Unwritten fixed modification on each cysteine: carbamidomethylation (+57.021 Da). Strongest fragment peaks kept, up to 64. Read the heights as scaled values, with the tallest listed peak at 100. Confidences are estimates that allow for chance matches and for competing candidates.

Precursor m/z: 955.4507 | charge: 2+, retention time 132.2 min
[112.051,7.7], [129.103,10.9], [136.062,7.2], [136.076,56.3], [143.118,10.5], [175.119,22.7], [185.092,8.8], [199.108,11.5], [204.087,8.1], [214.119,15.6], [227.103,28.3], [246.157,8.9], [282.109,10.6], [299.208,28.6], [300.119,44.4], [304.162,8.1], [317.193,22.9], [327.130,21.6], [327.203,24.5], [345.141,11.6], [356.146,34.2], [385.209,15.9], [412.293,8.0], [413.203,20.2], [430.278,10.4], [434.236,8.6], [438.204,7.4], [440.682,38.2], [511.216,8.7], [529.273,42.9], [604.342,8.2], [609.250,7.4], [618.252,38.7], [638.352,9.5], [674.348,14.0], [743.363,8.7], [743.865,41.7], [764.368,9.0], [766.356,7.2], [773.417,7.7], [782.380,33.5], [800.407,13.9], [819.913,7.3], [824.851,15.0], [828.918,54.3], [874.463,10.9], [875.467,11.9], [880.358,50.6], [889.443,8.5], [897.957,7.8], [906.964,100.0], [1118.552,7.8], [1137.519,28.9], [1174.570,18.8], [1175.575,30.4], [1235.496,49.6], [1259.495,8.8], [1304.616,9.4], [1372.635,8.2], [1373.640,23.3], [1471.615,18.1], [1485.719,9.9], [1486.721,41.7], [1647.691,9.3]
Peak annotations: 175.119 y1 | 246.157 y2 | 317.193 y3 | 430.278 y4 | 674.348 y6 | 773.417 y7 | 874.463 y8 | 1174.570 y11 | 214.119 b3 | 327.203 b4 | 1372.635 y13-H3PO4 | 1485.719 y14-H3PO4 | 743.363 y14-H3PO4++ | 638.352 b7-H3PO4 | 129.103 a2 | 299.208 a4 | 875.467 y8 isotope
Matches:
1. GVGIIS(+79.97)EGNETVEDIAAR, probability 99%
Mods: phosphorylation on S6
Share of listed intensity explained: 19%
Bonds covered: 10 of 17
Precursor neutral mass: 1908.887 Da

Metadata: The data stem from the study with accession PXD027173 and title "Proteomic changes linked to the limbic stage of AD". Sampled organism(s): Homo sapiens. Sample conditions: material: brain tissue, entorhinal cortex; clinical group: Alzheimer's disease (Braak stage III-IV); extract: Fe(III)-IMAC phosphopeptide enrichment. The sample was digested using trypsin. Run on Q Exactive HF, fragmented with HCD.